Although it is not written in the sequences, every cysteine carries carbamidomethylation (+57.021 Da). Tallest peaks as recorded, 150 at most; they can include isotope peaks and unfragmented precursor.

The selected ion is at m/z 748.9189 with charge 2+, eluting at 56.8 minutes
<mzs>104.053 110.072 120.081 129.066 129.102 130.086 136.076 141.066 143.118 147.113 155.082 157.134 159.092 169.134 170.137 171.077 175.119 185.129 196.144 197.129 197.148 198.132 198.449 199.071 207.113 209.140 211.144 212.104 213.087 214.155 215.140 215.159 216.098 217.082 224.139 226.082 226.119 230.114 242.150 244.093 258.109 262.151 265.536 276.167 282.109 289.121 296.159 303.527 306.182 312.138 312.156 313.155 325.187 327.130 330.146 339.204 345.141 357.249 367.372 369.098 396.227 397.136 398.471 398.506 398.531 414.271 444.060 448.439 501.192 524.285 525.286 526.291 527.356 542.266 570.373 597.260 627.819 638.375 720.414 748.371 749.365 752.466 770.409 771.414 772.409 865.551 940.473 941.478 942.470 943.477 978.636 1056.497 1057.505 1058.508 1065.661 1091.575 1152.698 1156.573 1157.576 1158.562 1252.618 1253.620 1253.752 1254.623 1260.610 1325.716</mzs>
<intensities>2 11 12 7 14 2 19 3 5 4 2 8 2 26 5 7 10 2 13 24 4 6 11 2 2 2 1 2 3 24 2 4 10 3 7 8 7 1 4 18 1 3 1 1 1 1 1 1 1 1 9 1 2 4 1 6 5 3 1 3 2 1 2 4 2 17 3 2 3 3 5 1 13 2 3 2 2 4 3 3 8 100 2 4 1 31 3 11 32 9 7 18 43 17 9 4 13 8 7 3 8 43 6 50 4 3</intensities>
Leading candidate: NETSSIIPQIGPIK (99%)
Explained intensity: 32% | Precursor neutral mass: 1495.823 Da
Identified fragments:
752.466,y7+
865.551,y8+
244.093,b2+
414.271,y4+
129.102,y1-H2O+
527.356,y5+
1152.698,y11+
216.098,a2+
1065.661,y10+
226.082,b2-H2O+
978.636,y9+
339.204,internal-IPQ
1253.752,y12+
345.141,b3+
147.113,y1+
327.130,b3-H2O+
357.249,y3+
501.192,b5-H2O+
130.086,y1-NH3+
396.227,internal-PQIG

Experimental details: This one is from Schistosoma mansoni. Recorded for this sample: material: esophageal fragment; time: adult, 45 days after mouse infection. Enzyme: trypsin.